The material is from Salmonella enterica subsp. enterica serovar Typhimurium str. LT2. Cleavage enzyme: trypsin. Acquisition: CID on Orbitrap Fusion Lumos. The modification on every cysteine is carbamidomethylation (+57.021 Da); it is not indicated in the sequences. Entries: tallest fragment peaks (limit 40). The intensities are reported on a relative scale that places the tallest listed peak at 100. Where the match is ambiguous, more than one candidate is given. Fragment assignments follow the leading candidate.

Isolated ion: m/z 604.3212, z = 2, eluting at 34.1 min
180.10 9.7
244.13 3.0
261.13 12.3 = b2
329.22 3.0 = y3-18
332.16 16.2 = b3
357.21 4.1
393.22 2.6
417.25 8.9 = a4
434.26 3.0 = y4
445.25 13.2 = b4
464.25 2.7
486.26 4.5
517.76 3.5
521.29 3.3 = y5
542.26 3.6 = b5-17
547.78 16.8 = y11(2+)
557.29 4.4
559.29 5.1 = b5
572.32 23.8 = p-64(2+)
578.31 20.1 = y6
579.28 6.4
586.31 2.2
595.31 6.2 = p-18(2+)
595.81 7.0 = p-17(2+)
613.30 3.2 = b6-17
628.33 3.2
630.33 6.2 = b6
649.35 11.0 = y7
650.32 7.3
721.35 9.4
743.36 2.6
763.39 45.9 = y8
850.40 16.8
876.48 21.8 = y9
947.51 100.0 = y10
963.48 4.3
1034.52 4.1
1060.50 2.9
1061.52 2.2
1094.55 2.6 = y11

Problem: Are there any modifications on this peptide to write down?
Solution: Yes, it carries oxidation on M2.

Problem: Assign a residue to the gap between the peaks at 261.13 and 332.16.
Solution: The match is alanine (A): gap 71.03, residue mass 71.04.

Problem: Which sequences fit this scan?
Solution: IM[+15.9949]AINAGSSSLK
How sure: 0.99
Runners-up: none in contention

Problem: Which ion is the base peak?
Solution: The peak at m/z 947.51 is y10: the last 10 residues (AINAGSSSLK), charge 1+.

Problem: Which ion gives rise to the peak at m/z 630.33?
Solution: m/z 630.33: b6, the first 6 residues (IMAINA), charge 1+.

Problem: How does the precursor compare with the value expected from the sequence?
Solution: The theoretical value, m/z 604.3212, yields a relative error of 0.0 ppm.

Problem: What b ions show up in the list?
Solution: b2, b3, b4, b5 and b6.